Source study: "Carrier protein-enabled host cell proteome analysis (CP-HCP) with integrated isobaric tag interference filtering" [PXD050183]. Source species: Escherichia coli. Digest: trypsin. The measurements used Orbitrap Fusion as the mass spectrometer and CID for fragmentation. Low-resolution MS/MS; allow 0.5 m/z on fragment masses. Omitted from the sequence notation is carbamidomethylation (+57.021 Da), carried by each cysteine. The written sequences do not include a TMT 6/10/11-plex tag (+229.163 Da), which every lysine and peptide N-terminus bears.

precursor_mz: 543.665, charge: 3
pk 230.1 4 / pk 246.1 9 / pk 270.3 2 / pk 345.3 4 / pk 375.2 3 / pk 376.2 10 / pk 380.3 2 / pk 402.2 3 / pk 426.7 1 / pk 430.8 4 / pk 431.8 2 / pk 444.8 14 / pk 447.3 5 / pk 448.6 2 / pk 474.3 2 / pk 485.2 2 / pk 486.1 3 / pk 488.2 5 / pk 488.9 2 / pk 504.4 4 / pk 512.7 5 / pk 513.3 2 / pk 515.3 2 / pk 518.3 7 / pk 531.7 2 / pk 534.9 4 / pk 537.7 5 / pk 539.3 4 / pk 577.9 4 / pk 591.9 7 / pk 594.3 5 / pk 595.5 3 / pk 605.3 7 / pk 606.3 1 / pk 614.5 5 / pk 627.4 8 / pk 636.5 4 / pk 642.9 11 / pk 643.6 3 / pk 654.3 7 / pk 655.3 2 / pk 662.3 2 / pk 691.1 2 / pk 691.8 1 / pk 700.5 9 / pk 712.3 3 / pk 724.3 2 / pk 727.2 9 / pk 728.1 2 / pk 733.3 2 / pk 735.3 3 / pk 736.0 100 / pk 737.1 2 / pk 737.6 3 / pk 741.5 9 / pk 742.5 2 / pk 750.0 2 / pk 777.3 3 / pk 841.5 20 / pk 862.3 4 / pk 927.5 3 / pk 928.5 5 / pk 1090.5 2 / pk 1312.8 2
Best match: DKGEFFAK
Match probability: 0.99
Elemental formula: C68[13C]12H124N13[15N]3O19
Monoisotopic mass: 1627.9542 Da
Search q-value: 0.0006
Species: Escherichia coli
Measured neutral mass: 1627.973 Da
What each peak is:
- 444.8: b4(2+)
- 642.9: y7(2+)
- 376.2: y1
- 741.5: y4
- 627.4: b7(2+)
- 591.9: b6(2+)
- 518.3: b5(2+)
- 594.3: y3
- 447.3: y2
- 345.3: b1
- 927.5: y6